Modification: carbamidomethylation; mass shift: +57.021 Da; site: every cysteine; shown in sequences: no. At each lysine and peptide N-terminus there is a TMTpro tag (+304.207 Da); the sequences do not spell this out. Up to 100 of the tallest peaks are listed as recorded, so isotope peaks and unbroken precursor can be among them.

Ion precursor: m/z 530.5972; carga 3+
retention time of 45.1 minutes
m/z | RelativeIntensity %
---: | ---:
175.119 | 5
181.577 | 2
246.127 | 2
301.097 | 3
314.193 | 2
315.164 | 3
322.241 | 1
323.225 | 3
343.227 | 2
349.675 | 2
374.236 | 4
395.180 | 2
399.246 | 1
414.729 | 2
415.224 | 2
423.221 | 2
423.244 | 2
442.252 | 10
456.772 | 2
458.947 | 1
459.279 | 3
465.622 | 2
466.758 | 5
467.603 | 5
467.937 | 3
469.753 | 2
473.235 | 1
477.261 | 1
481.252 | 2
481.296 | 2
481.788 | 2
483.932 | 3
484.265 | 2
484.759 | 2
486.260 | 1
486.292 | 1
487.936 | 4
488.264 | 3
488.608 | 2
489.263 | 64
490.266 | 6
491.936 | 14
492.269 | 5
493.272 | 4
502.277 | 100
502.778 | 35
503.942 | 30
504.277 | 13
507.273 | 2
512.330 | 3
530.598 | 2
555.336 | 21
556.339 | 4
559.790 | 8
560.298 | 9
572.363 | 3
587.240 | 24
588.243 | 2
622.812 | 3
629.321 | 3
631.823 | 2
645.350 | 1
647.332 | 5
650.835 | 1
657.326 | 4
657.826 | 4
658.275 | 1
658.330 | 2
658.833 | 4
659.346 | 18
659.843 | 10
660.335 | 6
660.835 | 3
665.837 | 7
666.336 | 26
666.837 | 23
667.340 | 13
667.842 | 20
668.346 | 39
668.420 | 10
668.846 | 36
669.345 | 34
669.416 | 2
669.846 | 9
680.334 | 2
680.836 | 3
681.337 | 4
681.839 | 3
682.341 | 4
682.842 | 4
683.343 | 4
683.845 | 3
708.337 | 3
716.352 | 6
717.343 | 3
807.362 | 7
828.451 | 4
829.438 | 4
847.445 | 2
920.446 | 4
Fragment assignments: 175.119 (y1 +R), 459.279 (y3 +QR), 572.363 (y4 +I), 343.227 (y5^2 +I), 423.244 (y6^2 +C), 466.758 (y7^2 +S), 502.277 (y8^2 +A), 559.790 (y9^2 +D), 587.240 (b2 +S[Phospho]D), 658.275 (b3 +A), 708.337 (b9^2), 314.193 (y2-17), 442.252 (y3-17), 555.336 (y4-17), 668.420 (y5-17), 828.451 (y6-17), 414.729 (y6-17^2), 489.263 (b2-98), 560.298 (b3-98), 647.332 (b4-98), 807.362 (b5-98), 920.446 (b6-98), 659.346 (b9-98^2), 530.598 (p^3), 490.266 (b2-98 iso1), 502.778 (y8^2 iso1), 556.339 (y4-17 iso1), 588.243 (b2 iso1), 659.843 (b9-98^2 iso1)
Plausible peptides:
* S[Phospho]DASCIIQRR	99%
PTMs: phosphorylation on S1
Elemental formula: C55[13C]7H110N19[15N]2O23PS
Monoisotopic mass: 1588.7717 Da
Precursor mass error: -1.2 ppm
Protein: Ras association domain-containing protein 4 (Rassf4, Q8CB96)
Location: 142-151
Species: Mus musculus
Neutral mass: 1588.770 Da
Residues the ladder does not order: Q8-R9

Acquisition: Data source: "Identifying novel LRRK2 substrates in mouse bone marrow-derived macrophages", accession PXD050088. In terms of species, the sample is from Mus musculus. Conditions of this sample: material: bone marrow-derived macrophages. Digested with trypsin. For these measurements the instrument was Orbitrap Eclipse and fragmentation was done by CID.